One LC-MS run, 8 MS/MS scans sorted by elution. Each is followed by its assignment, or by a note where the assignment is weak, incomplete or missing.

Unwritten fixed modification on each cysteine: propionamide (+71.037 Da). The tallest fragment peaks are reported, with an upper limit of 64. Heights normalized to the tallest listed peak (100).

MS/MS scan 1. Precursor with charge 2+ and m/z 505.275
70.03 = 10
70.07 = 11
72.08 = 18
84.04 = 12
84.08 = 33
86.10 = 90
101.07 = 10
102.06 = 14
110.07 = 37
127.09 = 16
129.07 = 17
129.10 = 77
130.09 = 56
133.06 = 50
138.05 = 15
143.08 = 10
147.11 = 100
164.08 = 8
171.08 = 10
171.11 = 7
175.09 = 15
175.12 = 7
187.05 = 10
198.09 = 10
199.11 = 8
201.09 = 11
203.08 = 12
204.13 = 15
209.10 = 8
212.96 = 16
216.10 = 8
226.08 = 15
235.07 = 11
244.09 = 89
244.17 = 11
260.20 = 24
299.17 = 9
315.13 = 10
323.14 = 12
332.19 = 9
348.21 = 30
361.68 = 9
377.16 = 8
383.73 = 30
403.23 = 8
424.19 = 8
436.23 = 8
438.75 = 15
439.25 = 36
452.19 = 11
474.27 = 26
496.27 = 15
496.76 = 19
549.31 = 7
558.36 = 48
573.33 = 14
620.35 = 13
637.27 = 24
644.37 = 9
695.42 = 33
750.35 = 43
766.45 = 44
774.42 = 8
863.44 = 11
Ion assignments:
ion	m/z
y1 +K	147.11
y2 +L	260.20
y5 +GQL	558.36
y6 +H	695.42
y6^2	348.21
y7 +A	766.45
y7^2	383.73
b2 +N[Deamidated]Q	244.09
b3 +A	315.13
b4 +H	452.19
b6 +GQ	637.27
b7 +L	750.35
b8 +L	863.44
y1-H2O	129.10
y1-NH3	130.09
y8-NH3^2	439.25
b2-H2O	226.08
a2	216.10
a4	424.19
parent-H2O^2	496.27
parent-NH3^2	496.76
internal AH	209.10
internal GQL	299.17
internal HGQ	323.14
internal HGQL	436.23
imm(Q-NH3)	84.04
imm(K-NH3)	84.08
imm(L/I)	86.10
imm(Q)	101.07
imm(H)	110.07
Shortlist:
* N[Deamidated]QAHGQLLK	moderate
* NQ[Deamidated]AHGQLLK	very low
The peaks do not settle the modification site.

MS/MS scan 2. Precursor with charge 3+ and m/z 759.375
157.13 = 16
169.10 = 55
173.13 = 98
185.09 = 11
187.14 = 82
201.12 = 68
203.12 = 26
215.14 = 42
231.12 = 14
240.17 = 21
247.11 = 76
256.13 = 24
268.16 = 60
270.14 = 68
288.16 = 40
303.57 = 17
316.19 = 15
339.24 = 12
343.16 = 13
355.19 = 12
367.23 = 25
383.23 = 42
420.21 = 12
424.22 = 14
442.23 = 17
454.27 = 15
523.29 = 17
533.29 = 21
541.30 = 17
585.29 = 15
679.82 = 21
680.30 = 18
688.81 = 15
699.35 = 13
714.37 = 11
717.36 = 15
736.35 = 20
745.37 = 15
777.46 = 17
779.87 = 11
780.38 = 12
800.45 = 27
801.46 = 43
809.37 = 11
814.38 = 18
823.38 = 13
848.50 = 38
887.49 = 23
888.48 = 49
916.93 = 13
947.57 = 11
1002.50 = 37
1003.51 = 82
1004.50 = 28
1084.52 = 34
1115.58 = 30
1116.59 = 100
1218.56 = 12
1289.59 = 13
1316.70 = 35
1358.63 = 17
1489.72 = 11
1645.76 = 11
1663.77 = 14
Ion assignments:
ion	m/z
y2 +MP	247.11
y15^2	780.38
b2 +TI	215.14
b3 +T	316.19
b6 +SQW	717.36
b10	1218.56
b11 +A	1289.59
b12^2 +S	688.81
b13 +L	1489.72
b13^2	745.37
b15 +SS	1663.77
b6-H2O	699.35
b12-H2O	1358.63
b12-H2O^2	679.82
b12-NH3^2	680.30
b13-H2O^2	736.35
b14-H2O^2	779.87
b15-H2O	1645.76
b15-H2O^2	823.38
a2	187.14
internal SPA	256.13
internal PAV	268.16
internal SLS-H2O	270.14
internal SLS	288.16
internal SSPA	343.16
internal SPAV	355.19
internal PAVV	367.23
Shortlist:
* TITSQWKEEDASLSSPAVVMP	high
Bond coverage: 9 of 20
Termini: one end was not made by the enzyme
Order not fixed by the main ion series: T1-I2, S4-W6, K7-D10, P16-V19, M20-P21

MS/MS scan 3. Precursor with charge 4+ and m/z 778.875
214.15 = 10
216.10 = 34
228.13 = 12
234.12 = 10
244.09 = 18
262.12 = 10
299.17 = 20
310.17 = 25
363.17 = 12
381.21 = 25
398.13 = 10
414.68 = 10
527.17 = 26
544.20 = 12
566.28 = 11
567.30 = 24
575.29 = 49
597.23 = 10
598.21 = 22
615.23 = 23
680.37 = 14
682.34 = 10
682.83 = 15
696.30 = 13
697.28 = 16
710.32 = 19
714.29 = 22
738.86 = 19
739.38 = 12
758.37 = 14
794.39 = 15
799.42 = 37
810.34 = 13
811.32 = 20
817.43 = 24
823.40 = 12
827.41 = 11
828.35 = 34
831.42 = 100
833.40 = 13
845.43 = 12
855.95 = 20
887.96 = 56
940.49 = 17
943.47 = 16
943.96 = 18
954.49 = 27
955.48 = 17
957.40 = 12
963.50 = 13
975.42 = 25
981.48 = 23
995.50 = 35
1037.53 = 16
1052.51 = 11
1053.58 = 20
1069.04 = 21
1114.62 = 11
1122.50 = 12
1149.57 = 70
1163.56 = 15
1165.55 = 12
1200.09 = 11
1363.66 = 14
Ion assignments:
ion	m/z
y2 +YK	310.17
y3 +A	381.21
y4 +W	567.30
y5 +L	680.37
y6 +H	817.43
y7 +H	954.49
y8 +V	1053.58
y10 +YM[Oxidation]	1363.66
y10^2	682.34
y11^2 +L	738.86
y13^2 +GQ	831.42
y14^2 +I	887.96
y16^2 +SQ	995.50
y17^2 +F	1069.04
b2 +QD	244.09
b5 +GNE	544.20
b6 +A	615.23
b7 +V	714.29
b9 +GG	828.35
b10 +F	975.42
b11 +F	1122.50
y12-NH3^2	794.39
y13-CH4SO^2	799.42
y15-NH3^2	943.47
y16-CH4SO^2	963.50
b4-NH3	398.13
b5-NH3	527.17
b6-H2O	597.23
b6-NH3	598.21
b7-H2O	696.30
b7-NH3	697.28
b9-H2O	810.34
b9-NH3	811.32
b10-H2O	957.40
a2	216.10
internal AVG	228.13
internal GGF	262.12
internal QIG	299.17
internal FSQ	363.17
y10^2 M+1	682.83
Shortlist:
* QDGNEAVGGFFSQIGQLYM[Oxidation]VHHLWAYK isolated at M+1	very high
Bond coverage: 18 of 26
Order not fixed by the main ion series: Q1-D2, G3-E5, S12-Q13, G15-Q16, Y18-M19, Y26-K27

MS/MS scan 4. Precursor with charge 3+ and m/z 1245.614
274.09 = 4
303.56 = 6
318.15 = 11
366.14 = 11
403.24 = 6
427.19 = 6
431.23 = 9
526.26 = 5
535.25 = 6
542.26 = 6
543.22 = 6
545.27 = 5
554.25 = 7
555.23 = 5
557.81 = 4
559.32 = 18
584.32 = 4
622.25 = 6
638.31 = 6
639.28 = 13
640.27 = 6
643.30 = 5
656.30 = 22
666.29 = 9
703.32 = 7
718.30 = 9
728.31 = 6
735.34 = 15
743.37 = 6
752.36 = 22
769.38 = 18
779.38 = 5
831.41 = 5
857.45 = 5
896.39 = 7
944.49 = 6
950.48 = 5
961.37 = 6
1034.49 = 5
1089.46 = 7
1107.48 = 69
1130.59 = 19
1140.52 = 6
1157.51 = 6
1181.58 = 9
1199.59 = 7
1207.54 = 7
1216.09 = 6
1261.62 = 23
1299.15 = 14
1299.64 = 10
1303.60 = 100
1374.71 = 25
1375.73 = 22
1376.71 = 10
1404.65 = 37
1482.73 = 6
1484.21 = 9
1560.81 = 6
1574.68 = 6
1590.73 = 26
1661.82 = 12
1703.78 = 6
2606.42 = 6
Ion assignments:
ion	m/z
y4	535.25
y5 +M	666.29
y7 +TE	896.39
y9 +PN	1107.48
y9^2	554.25
y11 +PV	1303.60
y12 +T	1404.65
y13 +W	1590.73
y25^2	1482.73
b5	543.22
b6 +L	656.30
b7 +L	769.38
b11	1199.59
y9-H2O	1089.46
y11-H2O^2	643.30
b6-NH3	639.28
b7-NH3	752.36
b11-H2O	1181.58
internal PGY	318.15
internal LPGY	431.23
internal PGYLK	559.32
internal PETMLM	703.32
Shortlist:
* NANENLLPGYLKPETMLMIWTPVPNTEMSWDK isolated at M+2	high
Bond coverage: 11 of 31
Order not fixed by the main ion series: N1-N5, P8-L11, K12-I19, P22-V23, P24-N25, T26-E27, S29-K32

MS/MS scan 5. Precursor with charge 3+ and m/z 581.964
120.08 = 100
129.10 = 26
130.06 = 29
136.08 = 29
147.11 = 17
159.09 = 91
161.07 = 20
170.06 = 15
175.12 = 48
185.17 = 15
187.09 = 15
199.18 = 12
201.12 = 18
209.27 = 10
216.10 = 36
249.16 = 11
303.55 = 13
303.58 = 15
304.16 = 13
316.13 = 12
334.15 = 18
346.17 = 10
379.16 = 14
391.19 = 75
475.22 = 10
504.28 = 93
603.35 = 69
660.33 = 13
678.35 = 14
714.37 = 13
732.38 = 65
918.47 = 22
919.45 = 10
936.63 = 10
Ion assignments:
ion	m/z
y1 +R	175.12
y2 +E	304.16
y3 +S	391.19
y4 +L	504.28
y5 +V	603.35
y6 +E	732.38
y7 +W	918.47
b2 +TN	216.10
b3 +Y	379.16
b6 +LSV	678.35
y6-H2O	714.37
b4-NH3	475.22
b6-H2O	660.33
internal LS	201.12
internal WE	316.13
internal FW	334.15
imm(F)	120.08
imm(Y)	136.08
imm(W)	159.09
Shortlist:
* TNYLSVFWEVLSER isolated at M+1	very high
Bond coverage: 10 of 13
Order not fixed by the main ion series: T1-N2, L4-V6

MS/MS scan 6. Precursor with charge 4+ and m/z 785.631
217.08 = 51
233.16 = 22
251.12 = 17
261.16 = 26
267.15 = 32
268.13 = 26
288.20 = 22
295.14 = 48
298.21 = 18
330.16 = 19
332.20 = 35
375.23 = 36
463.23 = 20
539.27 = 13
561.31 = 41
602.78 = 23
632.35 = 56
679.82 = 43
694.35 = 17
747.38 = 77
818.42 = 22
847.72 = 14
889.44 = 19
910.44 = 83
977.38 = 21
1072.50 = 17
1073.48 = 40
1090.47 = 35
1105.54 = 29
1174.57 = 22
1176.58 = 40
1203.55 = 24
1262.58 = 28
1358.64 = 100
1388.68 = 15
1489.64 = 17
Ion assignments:
ion	m/z
y2 +LR	288.20
y3 +S	375.23
y4 +W	561.31
y5 +A	632.35
y6 +D	747.38
y7 +Y	910.44
y11	1358.64
y11^2	679.82
b2 +SE	217.08
b3 +L	330.16
b9	977.38
b10 +L	1090.47
b11 +I	1203.55
internal LF-CO	233.16
internal LF	261.16
internal ILA	298.21
internal ALF	332.20
Shortlist:
* SELSGNMEELILALFMPSTYYDAWSLR isolated at M+3	very high
Bond coverage: 12 of 26
Order not fixed by the main ion series: S1-E2, S4-E9, L12-M16, P17-Y20, L26-R27

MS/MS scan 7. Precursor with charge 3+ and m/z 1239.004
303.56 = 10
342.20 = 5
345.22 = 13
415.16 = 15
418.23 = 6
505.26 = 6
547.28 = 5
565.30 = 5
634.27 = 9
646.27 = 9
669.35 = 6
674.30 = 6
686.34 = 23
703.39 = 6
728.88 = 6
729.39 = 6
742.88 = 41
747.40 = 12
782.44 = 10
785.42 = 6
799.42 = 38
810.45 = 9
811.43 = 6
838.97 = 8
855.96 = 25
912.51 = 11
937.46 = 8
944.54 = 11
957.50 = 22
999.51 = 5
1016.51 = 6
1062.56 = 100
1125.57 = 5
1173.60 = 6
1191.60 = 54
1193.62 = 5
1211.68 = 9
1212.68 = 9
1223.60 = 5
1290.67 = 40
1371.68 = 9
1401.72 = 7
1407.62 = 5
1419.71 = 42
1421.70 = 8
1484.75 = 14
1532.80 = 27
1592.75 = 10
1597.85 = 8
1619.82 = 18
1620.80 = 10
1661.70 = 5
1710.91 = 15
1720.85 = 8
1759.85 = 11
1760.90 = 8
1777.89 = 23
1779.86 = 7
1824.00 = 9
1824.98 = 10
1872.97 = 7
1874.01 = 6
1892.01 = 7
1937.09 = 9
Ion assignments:
ion	m/z
y3 +AVR	345.22
y5 +SD	547.28
y7 +SL	747.40
y10 +PFA	1062.56
y11 +E	1191.60
y12 +V	1290.67
y13 +E	1419.71
y14 +L	1532.80
y15 +S	1619.82
y16 +T	1720.85
y17 +G	1777.89
b7	810.45
b8 +F	957.50
b12	1371.68
b12^2	686.34
b13 +L	1484.75
b13^2	742.88
b14 +L	1597.85
b14^2	799.42
b15 +L	1710.91
b15^2	855.96
b16 +I	1824.00
b16^2	912.51
b17 +L	1937.09
b22^2	1212.68
y7-H2O	729.39
y11-H2O	1173.60
y13-H2O	1401.72
y17-NH3	1760.90
y18-H2O	1872.97
y18-NH3^2	937.46
internal DLL	342.20
internal PMAD	415.16
Shortlist:
* FLLHLADFPMADLLLILGTSLEVEPFASLSDAVR isolated at M+1	very high
Bond coverage: 18 of 33
Order not fixed by the main ion series: F1-D7, P9-D12, P25-A27, S28-L29, S30-D31, A32-R34

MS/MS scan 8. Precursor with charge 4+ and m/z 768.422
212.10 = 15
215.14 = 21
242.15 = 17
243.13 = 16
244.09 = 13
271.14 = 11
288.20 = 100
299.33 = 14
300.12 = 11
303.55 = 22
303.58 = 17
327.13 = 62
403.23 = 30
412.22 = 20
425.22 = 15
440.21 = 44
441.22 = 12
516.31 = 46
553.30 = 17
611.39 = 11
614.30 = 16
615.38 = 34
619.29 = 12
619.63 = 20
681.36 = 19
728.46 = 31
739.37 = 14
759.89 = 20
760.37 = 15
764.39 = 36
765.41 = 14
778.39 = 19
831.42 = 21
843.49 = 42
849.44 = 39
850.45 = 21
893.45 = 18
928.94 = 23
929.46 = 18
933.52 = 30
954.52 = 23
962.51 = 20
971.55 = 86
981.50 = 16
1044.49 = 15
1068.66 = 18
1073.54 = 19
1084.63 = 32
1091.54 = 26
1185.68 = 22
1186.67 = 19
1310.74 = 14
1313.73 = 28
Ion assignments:
ion	m/z
y2 +LR	288.20
y3 +D	403.23
y4 +L	516.31
y5 +V	615.38
y6 +L	728.46
y7 +D	843.49
y8 +Q	971.55
y9 +I	1084.63
y10 +T	1185.68
y11 +Q	1313.73
y16^2	933.52
b2 +LT	215.14
b7	778.39
b8 +A	849.44
b9 +L	962.51
y8-NH3	954.52
b8-H2O	831.42
b10-H2O	1073.54
internal PN	212.10
internal LQ	242.15
internal LE	243.13
internal QD	244.09
internal PND	327.13
internal IPND	440.21
internal PNDLL	553.30
internal PNDLLQ	681.36
Shortlist:
* LTYESLAALEIPNDLLQTIQDLVLDLR isolated at M+1	high
Bond coverage: 15 of 26
Order not fixed by the main ion series: L1-T2, Y3-A7, E10-I11, P12-L16, L26-R27

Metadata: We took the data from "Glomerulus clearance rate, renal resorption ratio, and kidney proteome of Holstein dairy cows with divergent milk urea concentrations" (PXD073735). The biological material was derived from Bos taurus. Digestion was done with trypsin. Acquired on Q Exactive HF.